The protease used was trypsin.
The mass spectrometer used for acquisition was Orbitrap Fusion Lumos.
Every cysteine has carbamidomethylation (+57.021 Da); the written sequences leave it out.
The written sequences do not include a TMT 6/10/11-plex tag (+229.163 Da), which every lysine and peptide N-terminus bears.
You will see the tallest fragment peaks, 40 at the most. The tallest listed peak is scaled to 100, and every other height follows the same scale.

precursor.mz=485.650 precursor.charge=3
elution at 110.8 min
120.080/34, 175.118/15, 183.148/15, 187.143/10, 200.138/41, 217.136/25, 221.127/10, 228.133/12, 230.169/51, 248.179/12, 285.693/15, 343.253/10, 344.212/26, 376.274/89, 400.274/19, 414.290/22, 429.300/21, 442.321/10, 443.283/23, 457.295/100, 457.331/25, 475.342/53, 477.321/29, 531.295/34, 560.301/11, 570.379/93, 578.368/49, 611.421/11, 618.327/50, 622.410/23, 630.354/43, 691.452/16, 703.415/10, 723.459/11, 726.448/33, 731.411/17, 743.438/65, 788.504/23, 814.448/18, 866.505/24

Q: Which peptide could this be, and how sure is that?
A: NIIPPLTTK
Posterior probability: 0.99

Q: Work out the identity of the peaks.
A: {"b2": 457.295, "b3": 570.379, "y1": 376.274, "tag ion": 230.169, "y3": 578.368, "y2": 477.321, "b1": 344.212, "y6++": 443.283, "y5": 788.504, "a2": 429.300, "y4": 691.452}

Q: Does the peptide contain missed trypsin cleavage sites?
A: No missed sites.

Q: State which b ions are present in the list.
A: b1, b2 and b3.

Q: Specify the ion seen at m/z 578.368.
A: Peak at m/z 578.368, assigned y3: the last 3 residues (TTK), charge 1+.

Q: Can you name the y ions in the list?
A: y1, y2, y3, y4, y5 and y6.